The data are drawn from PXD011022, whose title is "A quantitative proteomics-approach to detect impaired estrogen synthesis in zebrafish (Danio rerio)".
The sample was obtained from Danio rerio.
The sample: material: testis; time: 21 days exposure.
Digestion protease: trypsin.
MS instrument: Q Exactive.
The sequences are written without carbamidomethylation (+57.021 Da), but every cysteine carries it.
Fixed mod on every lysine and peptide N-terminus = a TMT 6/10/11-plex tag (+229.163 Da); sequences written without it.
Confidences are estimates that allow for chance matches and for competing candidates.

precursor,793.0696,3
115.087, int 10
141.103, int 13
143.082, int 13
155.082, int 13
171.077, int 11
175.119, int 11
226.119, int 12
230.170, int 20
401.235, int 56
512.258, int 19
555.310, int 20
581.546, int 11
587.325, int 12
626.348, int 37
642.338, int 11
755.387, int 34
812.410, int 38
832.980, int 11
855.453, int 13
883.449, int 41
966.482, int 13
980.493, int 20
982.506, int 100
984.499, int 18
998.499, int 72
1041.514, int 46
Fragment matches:
175.119 → y1
587.325 → y6
998.499 → y10
401.235 → b2
555.310 → b4
626.348 → b5
755.387 → b6
812.410 → b7
883.449 → b8
984.499 → b9
1041.514 → b10
966.482 → b9-H2O
855.453 → a8
143.082 → P[+15.9949]G-CO internal
155.082 → PG internal
171.077 → P[+15.9949]G internal
226.119 → PGA internal
230.170 → intact tag
Candidates, best first:
#1 GNPGAEGATGPAGIP[+15.9949]GP[+15.9949]QGIGGQR, speculative
#2 GNPGAEGATGP[+15.9949]AGIP[+15.9949]GPQGIGGQR, speculative
The site of the modification is ambiguous.
Measured neutral mass: 2376.187 Da